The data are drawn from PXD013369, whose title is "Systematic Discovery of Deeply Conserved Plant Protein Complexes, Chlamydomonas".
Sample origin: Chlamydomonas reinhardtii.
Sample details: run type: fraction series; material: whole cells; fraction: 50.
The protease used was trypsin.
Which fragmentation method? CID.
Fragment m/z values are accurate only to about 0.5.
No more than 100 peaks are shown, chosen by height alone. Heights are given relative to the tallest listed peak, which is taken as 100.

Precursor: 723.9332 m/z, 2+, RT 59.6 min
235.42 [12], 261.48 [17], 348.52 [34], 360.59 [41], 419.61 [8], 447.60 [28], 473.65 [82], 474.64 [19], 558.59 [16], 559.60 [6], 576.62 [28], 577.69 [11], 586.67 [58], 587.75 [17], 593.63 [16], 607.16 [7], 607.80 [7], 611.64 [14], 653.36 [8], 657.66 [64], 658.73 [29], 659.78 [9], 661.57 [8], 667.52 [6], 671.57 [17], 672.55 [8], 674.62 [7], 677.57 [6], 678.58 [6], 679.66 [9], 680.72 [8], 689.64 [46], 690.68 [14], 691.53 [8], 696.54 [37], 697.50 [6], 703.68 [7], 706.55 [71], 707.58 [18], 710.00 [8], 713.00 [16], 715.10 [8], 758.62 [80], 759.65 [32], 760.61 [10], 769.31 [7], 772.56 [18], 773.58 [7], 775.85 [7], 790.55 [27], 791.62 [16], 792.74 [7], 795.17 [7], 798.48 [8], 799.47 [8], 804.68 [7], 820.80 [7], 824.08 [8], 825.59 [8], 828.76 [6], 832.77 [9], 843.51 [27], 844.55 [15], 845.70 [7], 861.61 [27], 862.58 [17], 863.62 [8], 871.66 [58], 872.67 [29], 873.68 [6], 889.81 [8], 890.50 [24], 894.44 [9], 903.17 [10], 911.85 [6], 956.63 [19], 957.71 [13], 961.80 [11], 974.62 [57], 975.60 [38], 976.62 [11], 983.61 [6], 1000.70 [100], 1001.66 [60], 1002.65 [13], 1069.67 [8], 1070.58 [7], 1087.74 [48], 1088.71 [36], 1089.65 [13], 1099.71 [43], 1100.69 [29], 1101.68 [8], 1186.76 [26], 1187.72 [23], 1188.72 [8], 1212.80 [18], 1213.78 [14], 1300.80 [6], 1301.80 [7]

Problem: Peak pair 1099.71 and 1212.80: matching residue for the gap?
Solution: The match is leucine or isoleucine (L/I): gap 113.09, residue mass 113.08.

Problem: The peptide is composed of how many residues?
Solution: 13 residues.

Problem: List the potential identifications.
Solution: SFLVEITAIIVNK
Certainty: 99%

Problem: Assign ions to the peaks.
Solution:
235.42  b2
261.48  y2
348.52  b3
360.59  y3
419.61  a4
447.60  b4
473.65  y4
474.64  y4 iso1
558.59  b5-H2O
559.60  b5-H2O iso1
576.62  b5
577.69  b5 iso1
586.67  y5
587.75  y5 iso1
607.16  y11²⁺
657.66  y6
658.73  y6 iso1
661.57  a6
671.57  b6-H2O
672.55  b6-H2O iso1
689.64  b6
690.68  b6 iso1
715.10  p-H2O²⁺
758.62  y7
759.65  y7 iso1
772.56  b7-H2O
773.58  b7-H2O iso1
790.55  b7
791.62  b7 iso1
861.61  b8
862.58  b8 iso1
871.66  y8
872.67  y8 iso1
956.63  b9-H2O
957.71  b9-H2O iso1
974.62  b9
975.60  b9 iso1
1000.70  y9
1001.66  y9 iso1
1087.74  b10
1088.71  b10 iso1
1099.71  y10
1100.69  y10 iso1
1186.76  b11
1187.72  b11 iso1
1212.80  y11
1213.78  y11 iso1
1300.80  b12

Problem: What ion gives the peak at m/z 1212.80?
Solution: The ion y11 gives the peak at m/z 1212.80; it corresponds to the last 11 residues (LVEITAIIVNK), charge 1+.

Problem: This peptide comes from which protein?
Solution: 6-phosphogluconate dehydrogenase, decarboxylating (CHLRE_12g526800v5, A8J5F7), residues 308 to 320 (other genes whose proteins hold it: 1).

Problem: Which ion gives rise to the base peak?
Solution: The identity of the m/z 1000.70 peak is y9: the last 9 residues (EITAIIVNK), charge 1+.

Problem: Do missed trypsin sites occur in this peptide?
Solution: No missed sites.